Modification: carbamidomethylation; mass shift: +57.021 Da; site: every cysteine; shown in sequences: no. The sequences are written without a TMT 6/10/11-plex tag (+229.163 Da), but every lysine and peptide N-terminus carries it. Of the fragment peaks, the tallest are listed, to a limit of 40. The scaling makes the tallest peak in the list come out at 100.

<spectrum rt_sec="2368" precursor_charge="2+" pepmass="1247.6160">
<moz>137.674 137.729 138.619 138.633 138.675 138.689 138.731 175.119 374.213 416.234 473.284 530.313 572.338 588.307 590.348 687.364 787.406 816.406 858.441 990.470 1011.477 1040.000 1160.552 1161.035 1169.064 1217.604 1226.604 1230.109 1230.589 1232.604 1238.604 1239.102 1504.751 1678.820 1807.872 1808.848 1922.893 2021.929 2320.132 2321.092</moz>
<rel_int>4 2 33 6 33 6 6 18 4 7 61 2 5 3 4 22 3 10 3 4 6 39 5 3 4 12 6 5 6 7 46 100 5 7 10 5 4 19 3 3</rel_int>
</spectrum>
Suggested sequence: ADRDESSPYAAMLAAQDVAQR
How sure: confident
Precursor error: +2.1 ppm
Intensity explained: 72%
Cleavages seen: 11 of 20
Organism: Rattus norvegicus
Measured neutral mass: 2493.217 Da
Fragment ions: 1239.102 (precursor-NH3^2+) | 473.284 (y(4)) | 1238.604 (precursor-H2O^2+) | 1040.000 (y(19)^2+) | 687.364 (b(4)) | 2021.929 (b(17)) | 175.119 (y(1)) | 816.406 (b(5)) | 1807.872 (y(17)) | 416.234 (b(2)) | 1678.820 (y(16)) | 1011.477 (b(17)^2+) | 1160.552 (b(20)^2+) | 1504.751 (y(14)) | 572.338 (b(3)) | 374.213 (y(3)) | 990.470 (b(7)) | 1922.893 (y(18)) | 588.307 (y(5)) | 2320.132 (b(20)) | 787.406 (y(7)) | 858.441 (y(8))

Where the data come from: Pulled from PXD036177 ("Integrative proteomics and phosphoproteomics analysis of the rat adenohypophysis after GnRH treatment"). The biological source of the sample is Rattus norvegicus. Conditions of this sample: material: adenohypophysis; multiplexed conditions: negative control and GnRH (gonadorelin) treated. Digestion enzyme: trypsin. Recorded with HCD fragmentation (instrument: Q Exactive HF).